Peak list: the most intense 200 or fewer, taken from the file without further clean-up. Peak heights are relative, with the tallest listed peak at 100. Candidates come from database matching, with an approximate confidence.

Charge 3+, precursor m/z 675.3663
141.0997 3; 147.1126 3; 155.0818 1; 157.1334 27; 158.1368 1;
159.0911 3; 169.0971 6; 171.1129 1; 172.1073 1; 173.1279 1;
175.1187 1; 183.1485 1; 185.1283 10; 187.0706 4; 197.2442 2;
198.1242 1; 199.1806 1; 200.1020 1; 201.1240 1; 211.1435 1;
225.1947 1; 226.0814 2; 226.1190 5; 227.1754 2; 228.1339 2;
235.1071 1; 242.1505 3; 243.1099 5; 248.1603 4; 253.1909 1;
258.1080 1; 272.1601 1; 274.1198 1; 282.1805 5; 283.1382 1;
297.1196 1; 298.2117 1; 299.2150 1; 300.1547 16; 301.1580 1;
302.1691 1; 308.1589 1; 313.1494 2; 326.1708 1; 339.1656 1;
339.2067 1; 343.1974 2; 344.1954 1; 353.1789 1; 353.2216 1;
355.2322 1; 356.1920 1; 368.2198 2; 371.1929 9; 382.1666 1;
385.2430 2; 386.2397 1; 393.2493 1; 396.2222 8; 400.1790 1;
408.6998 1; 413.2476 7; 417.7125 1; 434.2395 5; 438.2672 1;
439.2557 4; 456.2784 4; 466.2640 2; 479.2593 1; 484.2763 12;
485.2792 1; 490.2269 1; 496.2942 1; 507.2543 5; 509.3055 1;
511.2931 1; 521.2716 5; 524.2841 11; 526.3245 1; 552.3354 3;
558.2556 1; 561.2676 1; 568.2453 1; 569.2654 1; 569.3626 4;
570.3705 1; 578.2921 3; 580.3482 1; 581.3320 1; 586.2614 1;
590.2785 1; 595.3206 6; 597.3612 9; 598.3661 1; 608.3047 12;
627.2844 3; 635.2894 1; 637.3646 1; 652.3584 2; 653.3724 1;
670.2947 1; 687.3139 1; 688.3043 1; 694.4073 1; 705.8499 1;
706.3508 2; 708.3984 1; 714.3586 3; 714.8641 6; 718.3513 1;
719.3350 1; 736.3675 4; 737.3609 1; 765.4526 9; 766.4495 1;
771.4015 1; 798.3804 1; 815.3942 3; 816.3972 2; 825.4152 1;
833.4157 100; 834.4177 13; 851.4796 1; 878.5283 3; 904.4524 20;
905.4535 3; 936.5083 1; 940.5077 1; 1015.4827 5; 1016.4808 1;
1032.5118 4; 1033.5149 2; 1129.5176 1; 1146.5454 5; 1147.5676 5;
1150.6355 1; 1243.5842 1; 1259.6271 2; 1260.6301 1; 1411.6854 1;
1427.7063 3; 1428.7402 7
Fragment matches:
- y1 +K, 147.1126
- y2 +T, 248.1603
- y3 +W, 434.2395
- y4 +S, 521.2716
- y5 +S, 608.3047
- y6 +Q, 736.3675
- y7 +P, 833.4157
- y8 +A, 904.4524
- y9 +Q, 1032.5118
- y10 +N, 1146.5454
- y11 +L, 1259.6271
- b2 +AI, 185.1283
- b3 +G, 242.1505
- b4 +E, 371.1929
- b5 +L, 484.2763
- b6 +L, 597.3612
- b7 +P, 694.4073
- b8 +A, 765.4526
- b9 +L, 878.5283
- y6-H2O, 718.3513
- y6-NH3, 719.3350
- y7-NH3²⁺, 408.6998
- y9-NH3, 1015.4827
- y10-NH3, 1129.5176
- y13-NH3²⁺, 705.8499
- b4-H2O, 353.1789
- b5-H2O, 466.2640
- a2, 157.1334
- a4, 343.1974
- a5, 456.2784
- a6, 569.3626
- int PA, 169.0971
- int IG, 171.1129
- int QA-CO, 172.1073
- int LP-CO, 183.1485
- int GE, 187.0706
- int PQ-CO, 198.1242
- int LL-CO, 199.1806
- int QA, 200.1020
- int LP, 211.1435
- int PQ, 226.1190
- int LL, 227.1754
- int LN, 228.1339
- int NQ, 243.1099
- int SW, 274.1198
- int LPA, 282.1805
- int IGE, 300.1547
- int PQS, 313.1494
- int LNQ, 356.1920
- int PALN, 396.2222
- int PALNQ, 524.2841
- int PQSSW, 586.2614
- int PALNQA, 595.3206
- int PQSSWT, 687.3139
- imm(W), 159.0911
- a2 isotope, 158.1368
- int IGE isotope, 301.1580
- b5 isotope, 485.2792
- a6 isotope, 570.3705
- b6 isotope, 598.3661
- b8 isotope, 766.4495
- y7 isotope, 834.4177
- y8 isotope, 905.4535
- y9-NH3 isotope, 1016.4808
- y9 isotope, 1033.5149
- y11 isotope, 1260.6301
Putative IDs:
1. AIGELLPALNQAPQSSWTK [99%]
Mods: none | Theoretical neutral mass: 2023.0738 Da | Intensity explained: 77% | Protein: Protein CSN12 homolog (SMACR_04643, A0A8S8ZI29) | Residues: 81-99 | Organism: Sordaria macrospora

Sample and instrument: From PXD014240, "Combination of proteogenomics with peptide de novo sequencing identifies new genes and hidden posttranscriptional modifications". Sample organism: Sordaria macrospora. Experimental condition: strain: R19027 (wild type); genotype: wild type; genome: PRJNA391581; material: mycelium; time: 7 days; medium: BMM liquid medium; method: trypsin digestion, pH 8. Digestion protease: trypsin.